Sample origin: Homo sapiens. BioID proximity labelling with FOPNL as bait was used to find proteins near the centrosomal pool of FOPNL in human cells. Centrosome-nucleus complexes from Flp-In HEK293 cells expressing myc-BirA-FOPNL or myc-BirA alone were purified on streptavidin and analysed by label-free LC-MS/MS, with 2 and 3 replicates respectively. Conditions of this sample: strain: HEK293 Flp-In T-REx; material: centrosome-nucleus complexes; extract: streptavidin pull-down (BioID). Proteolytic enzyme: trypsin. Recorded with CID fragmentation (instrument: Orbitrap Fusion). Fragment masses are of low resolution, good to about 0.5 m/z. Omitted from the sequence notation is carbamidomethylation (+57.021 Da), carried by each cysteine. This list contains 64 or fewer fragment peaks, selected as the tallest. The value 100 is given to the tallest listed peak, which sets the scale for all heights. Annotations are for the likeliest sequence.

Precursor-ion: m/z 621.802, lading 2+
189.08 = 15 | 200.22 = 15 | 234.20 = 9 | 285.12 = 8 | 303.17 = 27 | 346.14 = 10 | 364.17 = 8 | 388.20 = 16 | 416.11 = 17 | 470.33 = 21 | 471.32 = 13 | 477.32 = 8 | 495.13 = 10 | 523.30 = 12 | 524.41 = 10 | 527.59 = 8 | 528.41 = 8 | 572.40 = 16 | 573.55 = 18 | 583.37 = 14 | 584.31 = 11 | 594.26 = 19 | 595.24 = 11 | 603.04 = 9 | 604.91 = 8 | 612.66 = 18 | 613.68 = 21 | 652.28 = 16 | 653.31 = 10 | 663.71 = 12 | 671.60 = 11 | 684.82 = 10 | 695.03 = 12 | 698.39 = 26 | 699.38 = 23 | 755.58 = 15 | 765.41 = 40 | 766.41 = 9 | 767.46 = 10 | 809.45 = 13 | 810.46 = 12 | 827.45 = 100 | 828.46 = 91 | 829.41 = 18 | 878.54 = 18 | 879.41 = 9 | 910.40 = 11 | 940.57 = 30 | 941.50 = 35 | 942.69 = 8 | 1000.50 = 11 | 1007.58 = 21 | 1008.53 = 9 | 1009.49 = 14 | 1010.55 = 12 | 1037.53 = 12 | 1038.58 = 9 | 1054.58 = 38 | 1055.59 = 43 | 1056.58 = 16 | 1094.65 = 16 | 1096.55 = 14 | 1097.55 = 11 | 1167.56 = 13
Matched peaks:
y2 +SQ 234.20
y4 +HV 470.33
y5 +L 583.37
y6 +D 698.39
y7 +E 827.45
y8 +I 940.57
y9 +N 1054.58
b2 +ST 189.08
b3 +N 303.17
b8 910.40
b9 +V 1009.49
b10 +S 1096.55
y7-H2O 809.45
y9-NH3 1037.53
b3-H2O 285.12
a4 388.20
y9-NH3 13C 1038.58
b10 13C 1097.55
Best match: STNIEDLHVSQ
P(correct): 99%
PTMs: none; Calculated mass: 1241.5888 Da; Backbone bonds with an ion: 9 of 10; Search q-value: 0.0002; Stretches of unproven order: S1-T2